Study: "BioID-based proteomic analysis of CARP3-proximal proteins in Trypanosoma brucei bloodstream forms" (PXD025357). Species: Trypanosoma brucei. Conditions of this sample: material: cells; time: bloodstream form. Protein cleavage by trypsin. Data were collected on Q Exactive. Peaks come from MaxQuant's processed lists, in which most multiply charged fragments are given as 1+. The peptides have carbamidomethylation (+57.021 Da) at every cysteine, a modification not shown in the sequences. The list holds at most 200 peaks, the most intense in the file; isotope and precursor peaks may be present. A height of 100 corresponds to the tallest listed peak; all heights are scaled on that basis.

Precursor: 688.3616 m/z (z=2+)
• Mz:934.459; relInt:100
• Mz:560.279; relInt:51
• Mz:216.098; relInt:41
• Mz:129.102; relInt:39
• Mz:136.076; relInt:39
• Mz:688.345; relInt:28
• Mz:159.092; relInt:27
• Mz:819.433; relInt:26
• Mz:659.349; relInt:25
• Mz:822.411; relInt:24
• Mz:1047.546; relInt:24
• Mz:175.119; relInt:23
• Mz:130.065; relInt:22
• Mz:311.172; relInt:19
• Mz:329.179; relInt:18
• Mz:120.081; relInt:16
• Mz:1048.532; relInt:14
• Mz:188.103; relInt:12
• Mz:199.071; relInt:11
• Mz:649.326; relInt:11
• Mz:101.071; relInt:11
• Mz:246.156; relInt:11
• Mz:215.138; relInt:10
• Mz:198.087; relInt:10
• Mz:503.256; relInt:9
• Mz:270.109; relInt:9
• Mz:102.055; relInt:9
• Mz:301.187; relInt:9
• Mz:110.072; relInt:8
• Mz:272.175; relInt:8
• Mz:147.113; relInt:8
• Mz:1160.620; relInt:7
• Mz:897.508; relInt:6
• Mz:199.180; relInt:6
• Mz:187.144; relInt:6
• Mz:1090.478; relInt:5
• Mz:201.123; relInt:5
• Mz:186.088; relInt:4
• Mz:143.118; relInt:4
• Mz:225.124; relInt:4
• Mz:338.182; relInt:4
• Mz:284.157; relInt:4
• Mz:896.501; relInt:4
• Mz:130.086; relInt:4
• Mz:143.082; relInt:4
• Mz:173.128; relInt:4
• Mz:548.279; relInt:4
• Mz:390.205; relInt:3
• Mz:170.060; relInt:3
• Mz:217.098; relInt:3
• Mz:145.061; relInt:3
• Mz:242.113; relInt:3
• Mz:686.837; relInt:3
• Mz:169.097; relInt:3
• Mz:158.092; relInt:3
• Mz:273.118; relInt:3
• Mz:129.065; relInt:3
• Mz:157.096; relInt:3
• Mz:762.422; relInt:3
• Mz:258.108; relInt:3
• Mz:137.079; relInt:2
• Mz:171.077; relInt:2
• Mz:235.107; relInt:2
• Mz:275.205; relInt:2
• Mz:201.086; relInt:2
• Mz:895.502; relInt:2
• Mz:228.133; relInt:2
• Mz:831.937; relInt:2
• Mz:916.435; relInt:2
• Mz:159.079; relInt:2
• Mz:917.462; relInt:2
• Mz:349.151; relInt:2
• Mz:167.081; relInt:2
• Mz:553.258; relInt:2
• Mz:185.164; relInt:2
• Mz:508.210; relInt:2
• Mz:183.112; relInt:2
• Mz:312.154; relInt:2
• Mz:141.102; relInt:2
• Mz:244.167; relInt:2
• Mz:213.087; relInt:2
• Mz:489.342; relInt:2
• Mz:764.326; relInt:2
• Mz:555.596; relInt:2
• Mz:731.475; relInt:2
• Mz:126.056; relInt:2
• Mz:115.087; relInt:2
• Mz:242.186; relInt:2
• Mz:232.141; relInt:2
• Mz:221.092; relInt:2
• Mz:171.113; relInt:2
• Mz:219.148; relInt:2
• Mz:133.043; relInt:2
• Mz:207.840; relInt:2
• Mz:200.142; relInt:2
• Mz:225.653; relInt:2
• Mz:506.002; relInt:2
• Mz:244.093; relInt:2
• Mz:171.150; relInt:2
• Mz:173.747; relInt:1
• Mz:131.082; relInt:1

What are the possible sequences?
1. NTLLN(+0.98)GLTSASQR, 0.99

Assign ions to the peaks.
y9 at 934.459; b2 at 216.098; y8 at 819.433; y10 at 1047.546; y1 at 175.119; b3-H2O at 311.172; b3 at 329.179; a2 at 188.103; b2-NH3 at 199.071; y6 at 649.326; immonium Q at 101.071; b2-H2O at 198.087; a3 at 301.187; y11 at 1160.620; y5 at 548.279; y3 at 390.205; y1-NH3 at 158.092; b3-NH3 at 312.154

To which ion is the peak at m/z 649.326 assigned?
m/z 649.326 = y6; the last 6 residues (TSASQR), charge 1+.